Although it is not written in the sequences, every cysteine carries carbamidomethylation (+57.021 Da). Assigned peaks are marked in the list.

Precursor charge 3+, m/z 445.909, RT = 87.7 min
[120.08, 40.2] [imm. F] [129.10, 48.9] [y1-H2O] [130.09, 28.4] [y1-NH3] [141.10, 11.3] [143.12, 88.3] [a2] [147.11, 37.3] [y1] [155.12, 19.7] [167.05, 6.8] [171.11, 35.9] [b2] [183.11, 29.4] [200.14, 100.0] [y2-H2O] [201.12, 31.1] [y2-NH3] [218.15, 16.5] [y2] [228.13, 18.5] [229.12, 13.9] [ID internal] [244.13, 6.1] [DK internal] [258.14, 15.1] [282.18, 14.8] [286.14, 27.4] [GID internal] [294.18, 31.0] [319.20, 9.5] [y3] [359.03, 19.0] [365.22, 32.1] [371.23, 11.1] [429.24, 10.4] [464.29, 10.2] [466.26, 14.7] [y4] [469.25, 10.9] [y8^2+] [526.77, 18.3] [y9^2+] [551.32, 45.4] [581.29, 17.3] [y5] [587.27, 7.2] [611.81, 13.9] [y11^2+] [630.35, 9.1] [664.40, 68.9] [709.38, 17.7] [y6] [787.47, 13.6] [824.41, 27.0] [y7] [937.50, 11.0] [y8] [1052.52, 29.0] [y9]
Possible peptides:
1. LGIDLDKDFTAK (99%)
Elemental formula: C60H98N14O20 | Monoisotopic mass: 1334.7082 Da | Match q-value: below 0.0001 | Neutral mass: 1334.705 Da
Likely co-fragmented peptide: NLLSVAFK, charge 2, m/z 446.27; its peaks: b2 228.13, y2 294.18, y3 365.22, y4 464.29, y5 551.32, y6 664.40

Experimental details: The biological source of the sample is Mytilus edulis. Recorded for this sample: material: digestive gland mitochondria; extract: phosphoprotein enrichment; treatment: hypoxia-reoxygenation (10 min anoxia, 15 min reoxygenation). Proteins were proteolysed with trypsin. The experiment used Q Exactive as its mass spectrometer.